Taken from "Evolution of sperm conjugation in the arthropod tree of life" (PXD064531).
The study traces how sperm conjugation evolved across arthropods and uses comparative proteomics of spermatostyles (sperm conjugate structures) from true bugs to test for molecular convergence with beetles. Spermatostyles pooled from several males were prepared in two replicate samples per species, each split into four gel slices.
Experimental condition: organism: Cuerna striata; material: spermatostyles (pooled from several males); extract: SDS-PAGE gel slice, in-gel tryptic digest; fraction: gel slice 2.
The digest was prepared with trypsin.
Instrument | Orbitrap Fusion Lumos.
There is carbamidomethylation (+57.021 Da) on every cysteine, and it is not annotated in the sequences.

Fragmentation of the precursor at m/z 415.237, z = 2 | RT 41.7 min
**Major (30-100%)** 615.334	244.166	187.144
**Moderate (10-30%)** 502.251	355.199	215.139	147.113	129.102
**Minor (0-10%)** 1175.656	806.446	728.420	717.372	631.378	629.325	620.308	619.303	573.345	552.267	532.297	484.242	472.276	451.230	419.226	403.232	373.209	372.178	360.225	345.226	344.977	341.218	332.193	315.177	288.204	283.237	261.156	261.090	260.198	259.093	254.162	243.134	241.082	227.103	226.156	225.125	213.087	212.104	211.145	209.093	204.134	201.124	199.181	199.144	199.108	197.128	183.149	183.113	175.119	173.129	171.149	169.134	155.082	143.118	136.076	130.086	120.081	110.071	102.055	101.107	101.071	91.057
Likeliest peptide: TIIEEPK
Match probability: 0.99
Molecular formula: C37H64N8O13
Calculated mass: 828.4593 Da
Bond coverage: 6 of 6
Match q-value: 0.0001
Residues whose order the peaks leave open: none
Peak identities: 101.107 -> immonium K; 102.055 -> immonium E; 129.102 -> y1-H2O; 130.086 -> y1-NH3; 147.113 -> y1; 187.144 -> a2; 197.128 -> b2-H2O; 199.108 -> internal-EP-CO; 209.093 -> internal-EP-H2O; 215.139 -> b2; 225.125 -> internal-IE-H2O; 226.156 -> y2-H2O; 227.103 -> internal-EP; 241.082 -> internal-EE-H2O; 243.134 -> internal-IE; 244.166 -> y2; 259.093 -> internal-EE; 355.199 -> y3-H2O; 372.178 -> internal-IEE; 373.209 -> y3; 484.242 -> y4-H2O; 502.251 -> y4; 615.334 -> y5; 728.420 -> y6